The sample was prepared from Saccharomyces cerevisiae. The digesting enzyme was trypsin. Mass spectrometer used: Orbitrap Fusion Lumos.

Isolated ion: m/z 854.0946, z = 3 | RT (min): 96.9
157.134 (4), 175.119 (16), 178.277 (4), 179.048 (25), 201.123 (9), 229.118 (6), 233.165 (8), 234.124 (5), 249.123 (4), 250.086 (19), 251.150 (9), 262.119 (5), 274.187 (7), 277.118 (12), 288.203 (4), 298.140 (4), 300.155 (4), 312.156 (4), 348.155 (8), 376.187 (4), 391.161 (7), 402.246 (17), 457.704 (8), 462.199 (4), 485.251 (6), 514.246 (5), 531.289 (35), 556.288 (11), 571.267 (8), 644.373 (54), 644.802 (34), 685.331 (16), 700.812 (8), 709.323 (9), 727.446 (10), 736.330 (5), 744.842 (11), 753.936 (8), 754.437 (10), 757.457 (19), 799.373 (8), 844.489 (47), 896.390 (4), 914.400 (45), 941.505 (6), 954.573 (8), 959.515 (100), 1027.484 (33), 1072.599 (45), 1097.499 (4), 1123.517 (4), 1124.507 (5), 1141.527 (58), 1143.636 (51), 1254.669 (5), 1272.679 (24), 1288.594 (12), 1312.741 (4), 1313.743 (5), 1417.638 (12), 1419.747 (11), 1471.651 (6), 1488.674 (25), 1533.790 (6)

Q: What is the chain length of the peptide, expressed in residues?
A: Length: 22 residues.

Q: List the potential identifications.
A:
* HLSFAENDLNFEAIDSLIENLR	0.99

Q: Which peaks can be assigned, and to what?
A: 175.119 y1 | 201.123 LS internal | 229.118 DL internal | 234.124 b4-H2O 2+ | 249.123 FE-CO internal | 251.150 b2 | 262.119 NF internal | 277.118 FE internal | 288.203 y2 | 300.155 AID internal | 348.155 FAE internal | 391.161 NFE internal | 402.246 y3 | 457.704 b8 2+ | 462.199 FAEN internal | 485.251 b4 | 514.246 b9 2+ | 531.289 y4 | 556.288 b5 | 571.267 b10 2+ | 644.373 y5 | 644.802 b11 2+ | 685.331 b6 | 700.812 b12-NH3 2+ | 709.323 b12 2+ | 736.330 b13-NH3 2+ | 744.842 b13 2+ | 757.457 y6 | 799.373 b7 | 844.489 y7 | 896.390 b8-H2O | 914.400 b8 | 941.505 y8-H2O | 959.515 y8 | 1027.484 b9 | 1072.599 y9 | 1123.517 b10-H2O | 1124.507 b10-NH3 | 1141.527 b10 | 1143.636 y10 | 1254.669 y11-H2O | 1272.679 y11 | 1288.594 b11 | 1417.638 b12 | 1419.747 y12 | 1471.651 b13-NH3 | 1488.674 b13 | 1533.790 y13

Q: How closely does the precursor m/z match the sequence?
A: Using the theoretical m/z of 854.0941, one obtains an error of +0.6 ppm.

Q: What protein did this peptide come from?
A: DDK kinase regulatory subunit DBF4 (DBF4, P32325), residues 680 to 701.